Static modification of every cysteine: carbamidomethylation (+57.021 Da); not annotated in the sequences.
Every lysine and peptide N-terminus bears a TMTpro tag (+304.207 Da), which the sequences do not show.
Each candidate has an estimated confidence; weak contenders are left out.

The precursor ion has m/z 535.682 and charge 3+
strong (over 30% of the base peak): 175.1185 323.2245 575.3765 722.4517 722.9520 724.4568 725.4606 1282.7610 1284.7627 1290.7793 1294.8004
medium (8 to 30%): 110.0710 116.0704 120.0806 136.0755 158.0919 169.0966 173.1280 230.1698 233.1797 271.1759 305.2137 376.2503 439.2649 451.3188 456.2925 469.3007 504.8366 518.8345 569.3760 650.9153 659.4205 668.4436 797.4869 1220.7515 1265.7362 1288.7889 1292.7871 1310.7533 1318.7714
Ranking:
1) AKEVLPAIR [firm, 99%]
PTMs: only the fixed ones
Elemental formula: C61[13C]14H131N15[15N]4O18
Calculated monoisotopic mass: 1604.0271 Da
Share of listed intensity explained: 27%
Bonds covered: 7 of 8
From protein: Sulfhydryl oxidase 1 (QSOX1, O00391)
Species: Homo sapiens
Order not fixed by the main ion series: P6-A7
Labelled peaks: y1+ (175.1185), y4+ (456.2925), y5+ (569.3760), y6+ (668.4436), y7+ (797.4869), b1+ (376.2503), b3++ (469.3007), b4++ (518.8345), b5++ (575.3765), b7++ (659.4205), y1-NH3+ (158.0919), y2-NH3+ (271.1759), y4-NH3+ (439.2649), tag ion (305.2137)

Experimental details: Species: Homo sapiens. Proteins were proteolysed with trypsin. Precursors were fragmented using HCD; instrument: Orbitrap Exploris 480.